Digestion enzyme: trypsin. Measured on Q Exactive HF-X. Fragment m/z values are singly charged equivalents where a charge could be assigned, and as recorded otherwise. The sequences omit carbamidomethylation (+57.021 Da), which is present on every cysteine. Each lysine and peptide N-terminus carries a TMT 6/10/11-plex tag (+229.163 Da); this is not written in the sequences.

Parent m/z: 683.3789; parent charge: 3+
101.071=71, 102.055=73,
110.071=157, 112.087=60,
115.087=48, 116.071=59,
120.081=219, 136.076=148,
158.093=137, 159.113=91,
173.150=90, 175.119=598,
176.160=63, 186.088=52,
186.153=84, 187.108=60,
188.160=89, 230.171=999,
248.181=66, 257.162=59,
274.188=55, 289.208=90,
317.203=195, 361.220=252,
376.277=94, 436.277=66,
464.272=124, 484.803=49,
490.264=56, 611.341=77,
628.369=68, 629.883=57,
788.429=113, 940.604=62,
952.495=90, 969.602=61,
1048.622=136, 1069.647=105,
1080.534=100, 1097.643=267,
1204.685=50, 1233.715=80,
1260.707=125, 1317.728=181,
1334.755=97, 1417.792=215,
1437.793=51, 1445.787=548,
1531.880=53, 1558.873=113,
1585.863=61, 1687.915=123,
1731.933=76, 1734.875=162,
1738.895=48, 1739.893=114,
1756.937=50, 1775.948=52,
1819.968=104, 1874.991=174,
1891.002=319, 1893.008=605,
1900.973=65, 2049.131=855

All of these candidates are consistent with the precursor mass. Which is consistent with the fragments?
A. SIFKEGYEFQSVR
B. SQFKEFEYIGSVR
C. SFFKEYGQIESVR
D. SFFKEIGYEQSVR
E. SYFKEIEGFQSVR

The answer is C. Counting the matched b and y ions gives 6 for A, 6 for B, 18 for C, 12 for D and 6 for E.

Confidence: 0.99
Assignments: 101.071 -> imm. Q; 102.055 -> imm. E; 112.087 -> imm. R-NH3; 120.081 -> imm. F; 136.076 -> imm. Y; 158.093 -> y1-NH3; 159.113 -> int(SV-CO); 175.119 -> y1; 186.088 -> int(GQ); 187.108 -> int(SV); 230.171 -> cleaved tag; 257.162 -> y2-NH3; 274.188 -> y2; 289.208 -> a1; 317.203 -> b1; 361.220 -> y3; 436.277 -> a2; 464.272 -> b2; 484.803 -> b4²⁺; 490.264 -> y4; 611.341 -> b3; 788.429 -> y7; 1069.647 -> a5; 1080.534 -> y9; 1097.643 -> b5; 1260.707 -> b6; 1317.728 -> b7; 1417.792 -> a8; 1437.793 -> y10; 1445.787 -> b8; 1558.873 -> b9; 1687.915 -> b10; 1731.933 -> y12; 1756.937 -> b11-H2O